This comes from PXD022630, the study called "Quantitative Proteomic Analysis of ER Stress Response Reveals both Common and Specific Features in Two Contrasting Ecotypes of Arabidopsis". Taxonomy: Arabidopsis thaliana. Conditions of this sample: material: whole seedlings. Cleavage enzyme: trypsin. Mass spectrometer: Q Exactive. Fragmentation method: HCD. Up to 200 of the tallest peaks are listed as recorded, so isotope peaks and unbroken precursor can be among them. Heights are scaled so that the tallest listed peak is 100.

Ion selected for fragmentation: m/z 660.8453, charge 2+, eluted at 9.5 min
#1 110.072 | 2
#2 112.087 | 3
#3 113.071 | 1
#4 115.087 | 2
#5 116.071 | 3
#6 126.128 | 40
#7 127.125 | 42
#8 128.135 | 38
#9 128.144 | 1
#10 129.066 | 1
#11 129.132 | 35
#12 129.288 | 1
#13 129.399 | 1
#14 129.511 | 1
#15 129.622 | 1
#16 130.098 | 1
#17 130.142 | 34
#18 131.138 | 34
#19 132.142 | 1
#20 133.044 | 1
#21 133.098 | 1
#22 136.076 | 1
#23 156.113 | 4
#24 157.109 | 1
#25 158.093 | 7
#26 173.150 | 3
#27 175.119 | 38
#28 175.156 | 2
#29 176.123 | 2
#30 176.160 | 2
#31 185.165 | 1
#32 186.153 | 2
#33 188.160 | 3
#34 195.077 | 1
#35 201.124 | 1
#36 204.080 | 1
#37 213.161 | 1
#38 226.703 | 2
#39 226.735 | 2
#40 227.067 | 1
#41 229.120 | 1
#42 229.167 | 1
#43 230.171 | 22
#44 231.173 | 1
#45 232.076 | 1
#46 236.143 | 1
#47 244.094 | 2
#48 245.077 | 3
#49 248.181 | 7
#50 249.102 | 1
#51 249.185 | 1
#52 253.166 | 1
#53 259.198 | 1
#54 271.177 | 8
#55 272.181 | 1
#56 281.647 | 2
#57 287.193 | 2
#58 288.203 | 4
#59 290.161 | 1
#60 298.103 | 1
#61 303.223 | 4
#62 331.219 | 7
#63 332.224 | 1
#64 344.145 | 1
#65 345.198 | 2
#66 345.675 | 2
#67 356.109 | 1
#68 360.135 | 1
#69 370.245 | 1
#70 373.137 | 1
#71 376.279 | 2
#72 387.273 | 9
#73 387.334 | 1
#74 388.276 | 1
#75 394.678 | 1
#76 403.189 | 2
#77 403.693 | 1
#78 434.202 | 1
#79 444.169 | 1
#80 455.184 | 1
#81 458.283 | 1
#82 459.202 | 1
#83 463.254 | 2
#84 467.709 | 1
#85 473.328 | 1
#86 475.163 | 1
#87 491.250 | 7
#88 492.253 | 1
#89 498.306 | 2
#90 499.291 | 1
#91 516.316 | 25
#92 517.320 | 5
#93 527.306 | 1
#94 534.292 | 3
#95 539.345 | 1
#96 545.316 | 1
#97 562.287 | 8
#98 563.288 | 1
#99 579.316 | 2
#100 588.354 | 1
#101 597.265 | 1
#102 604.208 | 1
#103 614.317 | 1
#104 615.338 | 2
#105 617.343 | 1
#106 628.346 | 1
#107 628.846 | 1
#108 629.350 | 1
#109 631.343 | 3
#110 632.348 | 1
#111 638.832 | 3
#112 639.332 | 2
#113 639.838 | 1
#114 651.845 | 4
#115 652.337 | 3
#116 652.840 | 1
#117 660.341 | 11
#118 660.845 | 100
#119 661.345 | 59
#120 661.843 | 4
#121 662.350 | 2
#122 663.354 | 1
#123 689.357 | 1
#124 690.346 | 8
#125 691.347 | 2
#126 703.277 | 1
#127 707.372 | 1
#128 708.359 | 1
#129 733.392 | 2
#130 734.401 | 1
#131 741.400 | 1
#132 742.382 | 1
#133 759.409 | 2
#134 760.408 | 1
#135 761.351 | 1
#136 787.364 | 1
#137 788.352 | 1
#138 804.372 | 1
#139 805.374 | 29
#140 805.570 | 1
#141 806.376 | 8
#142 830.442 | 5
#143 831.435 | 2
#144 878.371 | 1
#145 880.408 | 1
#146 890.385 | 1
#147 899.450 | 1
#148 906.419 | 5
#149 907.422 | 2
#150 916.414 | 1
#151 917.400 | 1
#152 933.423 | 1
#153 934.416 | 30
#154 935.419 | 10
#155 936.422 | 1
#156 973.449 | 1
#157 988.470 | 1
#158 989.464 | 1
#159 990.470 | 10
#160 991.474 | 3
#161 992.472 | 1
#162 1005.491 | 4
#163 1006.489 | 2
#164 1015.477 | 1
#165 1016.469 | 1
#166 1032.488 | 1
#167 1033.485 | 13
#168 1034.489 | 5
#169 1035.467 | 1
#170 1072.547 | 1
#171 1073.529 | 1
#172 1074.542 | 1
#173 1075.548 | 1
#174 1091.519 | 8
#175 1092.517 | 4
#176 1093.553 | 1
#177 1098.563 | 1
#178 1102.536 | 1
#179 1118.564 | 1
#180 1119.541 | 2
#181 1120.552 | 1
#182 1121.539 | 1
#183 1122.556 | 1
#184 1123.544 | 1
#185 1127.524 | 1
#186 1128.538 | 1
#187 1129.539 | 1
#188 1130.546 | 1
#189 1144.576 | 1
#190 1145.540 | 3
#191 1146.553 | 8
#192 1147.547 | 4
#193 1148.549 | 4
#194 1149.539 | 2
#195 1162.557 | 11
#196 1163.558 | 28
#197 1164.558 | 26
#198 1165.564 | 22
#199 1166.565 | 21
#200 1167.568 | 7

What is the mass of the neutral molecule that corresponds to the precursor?
The value is 1319.676 Da, the product of (m/z − 1.00728) and 2.

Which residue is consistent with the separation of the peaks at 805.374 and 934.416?
The distance between the peaks is 129.042, which fits the residue mass of glutamate (E), 129.043.

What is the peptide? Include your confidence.
[TMT6plex]-TC[Carbamidomethyl]AQDEVLR (good, 90%)

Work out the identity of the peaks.
imm. R-NH3 112.087 | reporter 126.128 | reporter 127.125 | reporter 128.135 | reporter 129.132 | reporter 130.142 | reporter 131.138 | reporter M+1 132.142 | imm. C(cam) 133.044 | y1-H2O 157.109 | y1-NH3 158.093 | y1 175.119 | y1 M+1 176.123 | int. VL-CO 185.165 | int. EV-CO 201.124 | int. C[Carbamidomethyl]A-CO 204.080 | int. VL 213.161 | int. DE-H2O 227.067 | int. EV 229.120 | whole tag 230.171 | whole tag M+1 231.173 | int. C[Carbamidomethyl]A 232.076 | int. QD 244.094 | int. DE 245.077 | y2-NH3 271.177 | y2-NH3 M+1 272.181 | y2 288.203 | a1 303.223 | b1 331.219 | b1 M+1 332.224 | int. DEV 344.145 | int. C[Carbamidomethyl]AQ 360.135 | y3-NH3 370.245 | int. QDE 373.137 | y3 387.273 | y3 M+1 388.276 | int. AQDE 444.169 | a2 463.254 | int. C[Carbamidomethyl]AQD 475.163 | b2 491.250 | b2 M+1 492.253 | y4-H2O 498.306 | y4-NH3 499.291 | y4 516.316 | y4 M+1 517.320 | a3 534.292 | b3 562.287 | b3 M+1 563.288 | y5-NH3 614.317 | y5 631.343 | y5 M+1 632.348 | precursor-H2O++ 651.845 | precursor-NH3++ 652.337 | precursor-NH3++ M+1 652.840 | precursor++ 660.845 | precursor++ M+1 661.345 | precursor++ M+2 661.843 | a4 662.350 | a4 M+1 663.354 | b4 690.346 | b4 M+1 691.347 | y6-NH3 742.382 | y6 759.409 | y6 M+1 760.408 | b5-H2O 787.364 | b5-NH3 788.352 | b5 805.374 | b5 M+1 806.376 | y7 830.442 | y7 M+1 831.435 | a6 906.419 | a6 M+1 907.422 | b6-H2O 916.414 | b6 934.416 | b6 M+1 935.419 | b6 M+2 936.422 | y8-NH3 973.449 | y8 990.470 | y8 M+1 991.474 | y8 M+2 992.472 | a7 1005.491 | a7 M+1 1006.489 | b7-H2O 1015.477 | b7-H2O M+1 1016.469 | b7 1033.485 | b7 M+1 1034.489

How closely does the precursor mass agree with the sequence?
Calc. m/z 660.8426, error +4.1 ppm.

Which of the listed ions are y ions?
y1, y2, y3, y4, y5, y6, y7 and y8.

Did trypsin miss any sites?
None present.

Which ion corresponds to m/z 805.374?
The ion b5 gives the peak at m/z 805.374; it corresponds to the first 5 residues (TCAQD), charge 1+.